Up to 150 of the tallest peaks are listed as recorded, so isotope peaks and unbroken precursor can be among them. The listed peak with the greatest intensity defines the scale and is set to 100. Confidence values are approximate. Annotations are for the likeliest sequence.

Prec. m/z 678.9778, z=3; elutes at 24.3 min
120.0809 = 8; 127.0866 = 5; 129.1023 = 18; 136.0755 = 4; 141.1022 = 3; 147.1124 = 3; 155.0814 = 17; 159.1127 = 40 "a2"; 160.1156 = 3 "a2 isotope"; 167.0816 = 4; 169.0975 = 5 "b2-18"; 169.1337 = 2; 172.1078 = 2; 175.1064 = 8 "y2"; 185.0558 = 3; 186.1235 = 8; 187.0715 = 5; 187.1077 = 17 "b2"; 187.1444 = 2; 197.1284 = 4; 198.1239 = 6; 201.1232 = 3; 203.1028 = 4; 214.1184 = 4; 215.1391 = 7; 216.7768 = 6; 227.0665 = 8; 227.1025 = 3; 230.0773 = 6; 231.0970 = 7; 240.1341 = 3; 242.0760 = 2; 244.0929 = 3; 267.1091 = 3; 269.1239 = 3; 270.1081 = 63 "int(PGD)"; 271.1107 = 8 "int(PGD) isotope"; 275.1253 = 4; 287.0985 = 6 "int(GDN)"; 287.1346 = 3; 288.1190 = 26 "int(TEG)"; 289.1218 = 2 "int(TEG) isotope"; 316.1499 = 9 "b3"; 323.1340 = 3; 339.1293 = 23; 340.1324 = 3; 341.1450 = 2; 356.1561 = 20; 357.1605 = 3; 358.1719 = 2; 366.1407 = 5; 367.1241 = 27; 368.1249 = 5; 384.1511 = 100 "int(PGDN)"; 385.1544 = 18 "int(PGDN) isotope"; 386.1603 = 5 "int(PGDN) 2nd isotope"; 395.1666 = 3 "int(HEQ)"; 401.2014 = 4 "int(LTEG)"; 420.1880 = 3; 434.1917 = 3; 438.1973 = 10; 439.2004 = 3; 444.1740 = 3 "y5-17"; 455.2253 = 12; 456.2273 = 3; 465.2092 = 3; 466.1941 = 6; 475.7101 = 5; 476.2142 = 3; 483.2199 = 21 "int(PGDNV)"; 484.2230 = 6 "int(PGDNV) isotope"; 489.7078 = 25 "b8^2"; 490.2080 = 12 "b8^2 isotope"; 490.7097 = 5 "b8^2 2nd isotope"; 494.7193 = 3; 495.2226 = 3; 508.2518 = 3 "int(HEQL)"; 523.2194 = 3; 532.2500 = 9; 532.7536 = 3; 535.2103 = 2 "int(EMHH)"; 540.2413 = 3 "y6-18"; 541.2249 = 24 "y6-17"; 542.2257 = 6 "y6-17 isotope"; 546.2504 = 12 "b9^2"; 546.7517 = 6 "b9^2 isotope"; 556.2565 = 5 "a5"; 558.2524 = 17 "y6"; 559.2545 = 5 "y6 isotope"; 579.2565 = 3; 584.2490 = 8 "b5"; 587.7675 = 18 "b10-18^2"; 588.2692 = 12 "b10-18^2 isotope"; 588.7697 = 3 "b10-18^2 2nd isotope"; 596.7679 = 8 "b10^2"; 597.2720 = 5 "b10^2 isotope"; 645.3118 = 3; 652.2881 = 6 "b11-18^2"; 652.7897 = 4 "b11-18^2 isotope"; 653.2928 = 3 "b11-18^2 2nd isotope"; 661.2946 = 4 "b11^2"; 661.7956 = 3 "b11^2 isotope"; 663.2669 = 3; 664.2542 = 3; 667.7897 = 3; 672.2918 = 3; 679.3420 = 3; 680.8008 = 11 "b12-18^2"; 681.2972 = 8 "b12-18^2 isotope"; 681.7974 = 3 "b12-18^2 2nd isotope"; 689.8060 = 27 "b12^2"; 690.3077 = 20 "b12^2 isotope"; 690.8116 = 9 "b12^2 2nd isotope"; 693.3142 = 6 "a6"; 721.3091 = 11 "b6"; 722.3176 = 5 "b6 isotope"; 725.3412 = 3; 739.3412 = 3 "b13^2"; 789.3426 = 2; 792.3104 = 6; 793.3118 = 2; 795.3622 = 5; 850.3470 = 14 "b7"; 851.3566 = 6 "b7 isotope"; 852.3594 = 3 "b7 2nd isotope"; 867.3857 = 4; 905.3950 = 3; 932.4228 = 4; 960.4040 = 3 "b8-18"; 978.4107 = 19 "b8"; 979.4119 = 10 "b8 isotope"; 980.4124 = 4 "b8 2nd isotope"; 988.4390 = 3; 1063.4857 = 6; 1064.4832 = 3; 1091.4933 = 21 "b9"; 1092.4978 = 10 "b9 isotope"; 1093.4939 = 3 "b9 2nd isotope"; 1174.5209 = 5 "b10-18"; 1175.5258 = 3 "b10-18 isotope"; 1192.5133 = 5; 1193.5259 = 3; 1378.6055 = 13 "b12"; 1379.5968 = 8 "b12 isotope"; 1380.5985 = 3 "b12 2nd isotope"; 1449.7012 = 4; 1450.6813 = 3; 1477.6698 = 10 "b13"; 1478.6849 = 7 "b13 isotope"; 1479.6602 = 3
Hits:
1. SVEMHHEQLTEGVPGDNVG | 0.99
Modifications: none; Share of listed intensity explained: 66%; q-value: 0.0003; Order taken from the database: S1-V2, M4-H5, P14-N17, V18-G19

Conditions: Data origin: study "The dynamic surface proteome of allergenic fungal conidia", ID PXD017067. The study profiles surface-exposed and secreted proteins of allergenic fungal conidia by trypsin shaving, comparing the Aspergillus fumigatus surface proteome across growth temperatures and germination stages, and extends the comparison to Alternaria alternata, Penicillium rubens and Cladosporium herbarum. Sample conditions: organism: Alternaria alternata; material: resting conidia. enzyme=trypsin. Data acquired on Q Exactive.